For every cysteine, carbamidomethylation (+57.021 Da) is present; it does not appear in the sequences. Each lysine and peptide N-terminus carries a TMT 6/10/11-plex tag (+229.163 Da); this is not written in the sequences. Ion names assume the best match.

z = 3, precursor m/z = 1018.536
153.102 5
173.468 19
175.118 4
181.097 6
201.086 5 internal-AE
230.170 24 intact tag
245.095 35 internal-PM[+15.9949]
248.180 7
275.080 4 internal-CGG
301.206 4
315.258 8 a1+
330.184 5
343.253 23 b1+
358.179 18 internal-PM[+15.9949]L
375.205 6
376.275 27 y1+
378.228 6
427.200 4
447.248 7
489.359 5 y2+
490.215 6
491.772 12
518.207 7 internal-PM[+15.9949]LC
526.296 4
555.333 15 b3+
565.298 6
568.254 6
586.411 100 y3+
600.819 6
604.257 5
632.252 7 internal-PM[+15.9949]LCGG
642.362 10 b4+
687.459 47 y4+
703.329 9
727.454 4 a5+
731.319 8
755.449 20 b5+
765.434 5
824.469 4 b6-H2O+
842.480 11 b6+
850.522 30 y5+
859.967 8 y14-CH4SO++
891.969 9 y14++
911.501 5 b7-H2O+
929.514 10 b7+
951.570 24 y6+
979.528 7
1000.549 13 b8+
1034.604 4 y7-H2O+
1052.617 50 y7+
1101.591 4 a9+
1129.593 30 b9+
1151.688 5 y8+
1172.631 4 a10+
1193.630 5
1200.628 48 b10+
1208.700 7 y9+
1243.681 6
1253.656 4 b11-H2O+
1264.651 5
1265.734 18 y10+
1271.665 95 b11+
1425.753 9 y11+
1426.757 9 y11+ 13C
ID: IPDSISSAEAAPM[+15.9949]LCGGVTTYTPLK
Probability correct: 0.99
Close rivals: none close
Modified residues: oxidation on M13 | Elemental formula: C128[13C]8H223N29[15N]2O43S2 | Bonds covered: 21 of 24 | Precursor neutral mass: 3052.586 Da | Residues whose order the peaks leave open: P2-D3, P12-L14

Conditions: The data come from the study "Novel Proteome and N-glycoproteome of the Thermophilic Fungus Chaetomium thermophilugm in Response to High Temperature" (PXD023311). Species of origin: Thermochaetoides thermophila. Protease: trypsin. Acquisition details: instrument Q Exactive Plus, fragmentation HCD.